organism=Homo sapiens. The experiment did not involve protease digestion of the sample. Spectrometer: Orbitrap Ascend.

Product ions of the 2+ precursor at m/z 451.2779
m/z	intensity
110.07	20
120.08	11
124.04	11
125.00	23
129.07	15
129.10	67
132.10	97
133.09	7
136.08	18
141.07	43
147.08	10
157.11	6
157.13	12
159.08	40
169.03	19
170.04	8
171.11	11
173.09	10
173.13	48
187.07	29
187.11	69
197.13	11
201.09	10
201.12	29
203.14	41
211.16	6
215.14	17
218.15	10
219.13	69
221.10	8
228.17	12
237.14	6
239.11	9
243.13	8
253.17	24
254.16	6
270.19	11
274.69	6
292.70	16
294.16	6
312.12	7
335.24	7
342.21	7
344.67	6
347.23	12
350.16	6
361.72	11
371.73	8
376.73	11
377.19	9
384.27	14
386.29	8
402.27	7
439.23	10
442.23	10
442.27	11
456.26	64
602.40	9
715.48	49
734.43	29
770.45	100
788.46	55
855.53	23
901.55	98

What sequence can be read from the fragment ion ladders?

For precursor m/z 451.2779 and charge 2+: neutral mass 900.541 Da.

y ions in order from the C-terminus, measured from water plus a proton (19.018):
y1 132.10: +113.08 = L/I
y2 219.13: +87.03 = S
y3 347.23: +128.10 = K
y5 602.40: +255.17 = perhaps R + V (order unknown)
y6 715.48: +113.08 = L/I
From the end of the y ladder to the whole peptide (MH+): 186.07 = perhaps W, or A + D, or E + G (order unknown)

b series | from N-terminus | start H+ (1.007):
b(n) 187.07: +186.06 = perhaps W, or A + D, or E + G (order unknown)
b(n) 456.26: +269.19 = perhaps L/I + R (order unknown)
b(n) 770.45: +314.19 = perhaps K + W (order unknown)
From the final b ion to the whole peptide (MH+ minus water): 113.09 = L/I

The complement of y 602.40 lies 156.10 from b 456.26: R
The complement of y 347.23 lies 99.07 from b 456.26: V

Sequence with mass gaps: [186.06 Da]LRVKSL. Leu and Ile weigh the same, so both are written L.

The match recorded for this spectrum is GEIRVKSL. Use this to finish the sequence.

186.06 = GE (calculated 186.064)
The peptide's calculated mass is 900.539 Da.

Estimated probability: 0.99
Peaks accounted for: 770.45 = b7, 901.55 = prec, 132.10 = y1, 219.13 = y2, 456.26 = b4, 715.48 = y6, 159.08 = a2, 201.12 = y2-H2O, 187.07 = b2, 215.14 = y4-NH3^2+, 292.70 = y5-H2O^2+, 384.27 = int(RVK), 347.23 = y3, 376.73 = b7-H2O^2+, 442.27 = prec-H2O^2+, 439.23 = b4-NH3, 602.40 = y5, 342.21 = b6^2+